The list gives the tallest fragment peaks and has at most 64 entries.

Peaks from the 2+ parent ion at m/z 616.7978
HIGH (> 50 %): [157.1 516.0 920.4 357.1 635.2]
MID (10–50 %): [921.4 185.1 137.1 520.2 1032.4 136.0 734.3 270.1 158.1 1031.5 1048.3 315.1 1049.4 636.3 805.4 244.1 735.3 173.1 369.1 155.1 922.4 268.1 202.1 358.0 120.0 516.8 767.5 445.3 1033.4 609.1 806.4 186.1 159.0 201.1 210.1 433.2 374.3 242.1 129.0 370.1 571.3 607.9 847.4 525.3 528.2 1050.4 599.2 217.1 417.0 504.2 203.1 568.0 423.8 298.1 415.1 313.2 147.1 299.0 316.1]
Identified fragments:
mz,ion
155.1,y1 +K[+8.0142]
270.1,y2 +D
433.2,y3 +Y
520.2,y4 +S
635.2,y5 +D
734.3,y6 +V
805.4,y7 +A
920.4,y8 +D
1048.3,y9 +Q
185.1,b2 +AL
313.2,b3 +Q
137.1,y1-H2O
157.1,a2
607.9,prec-H2O(2+)
136.0,immonium Y
636.3,y5 iso1
806.4,y7 iso1
921.4,y8 iso1
Top candidate: ALQDAVDSYDK[+8.0142]
Confidence: 99%
Modified residues: a heavy SILAC label on K11
Error: -0.1 ppm
Cleavages seen: 9 of 10
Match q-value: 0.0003
From protein: Clathrin heavy chain (CHC1, P22137)
Position in protein: 1485-1495
Species: Saccharomyces cerevisiae
Neutral mass: 1231.581 Da

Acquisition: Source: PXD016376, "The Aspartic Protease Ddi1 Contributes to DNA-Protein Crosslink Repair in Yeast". The sample was taken from Saccharomyces cerevisiae. Conditions of this sample: material: chromatin fraction. Enzyme: trypsin. For these measurements the instrument was Orbitrap Fusion and fragmentation was done by HCD. The fragment scans are low resolution (about ±0.5 m/z).